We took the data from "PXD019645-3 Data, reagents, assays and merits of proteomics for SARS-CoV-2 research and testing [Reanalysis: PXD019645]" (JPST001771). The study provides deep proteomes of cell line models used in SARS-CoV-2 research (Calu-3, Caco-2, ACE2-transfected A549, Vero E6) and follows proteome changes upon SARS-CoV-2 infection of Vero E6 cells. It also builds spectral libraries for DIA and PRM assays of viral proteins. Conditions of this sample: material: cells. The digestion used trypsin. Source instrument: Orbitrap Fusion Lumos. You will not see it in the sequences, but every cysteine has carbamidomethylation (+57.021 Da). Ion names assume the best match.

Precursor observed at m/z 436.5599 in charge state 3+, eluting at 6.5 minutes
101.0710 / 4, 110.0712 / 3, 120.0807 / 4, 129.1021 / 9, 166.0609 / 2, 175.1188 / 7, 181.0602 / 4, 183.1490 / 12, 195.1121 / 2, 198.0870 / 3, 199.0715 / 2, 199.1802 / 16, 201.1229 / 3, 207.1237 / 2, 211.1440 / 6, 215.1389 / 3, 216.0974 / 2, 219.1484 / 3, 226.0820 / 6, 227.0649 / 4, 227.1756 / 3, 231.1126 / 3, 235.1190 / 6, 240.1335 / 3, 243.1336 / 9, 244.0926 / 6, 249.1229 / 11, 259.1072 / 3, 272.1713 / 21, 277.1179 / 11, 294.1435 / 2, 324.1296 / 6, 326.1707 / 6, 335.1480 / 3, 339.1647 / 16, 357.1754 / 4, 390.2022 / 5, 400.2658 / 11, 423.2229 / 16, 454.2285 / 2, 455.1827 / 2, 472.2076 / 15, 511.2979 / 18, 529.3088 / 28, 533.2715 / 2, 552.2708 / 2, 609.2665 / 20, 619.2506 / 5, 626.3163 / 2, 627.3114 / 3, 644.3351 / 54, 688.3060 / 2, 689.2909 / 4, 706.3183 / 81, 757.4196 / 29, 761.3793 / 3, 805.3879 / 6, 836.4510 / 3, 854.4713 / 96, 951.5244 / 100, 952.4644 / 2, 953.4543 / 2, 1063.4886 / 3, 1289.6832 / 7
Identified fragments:
110.0712 → imm. H
120.0807 → imm. F
175.1188 → y1
199.1802 → a2
227.1756 → b2
335.1480 → y2
390.2022 → internal-LEF
455.1827 → y3-NH3
472.2076 → y3
609.2665 → y4
689.2909 → y5-NH3
706.3183 → y5
805.3879 → y6
952.4644 → y7
1063.4886 → y8-H2O
Rank 1: LLEFVPHHCR 0.99
Chemical formula: C59H90N18O14S
Theoretical neutral mass: 1306.6605 Da
Measured neutral mass: 1306.658 Da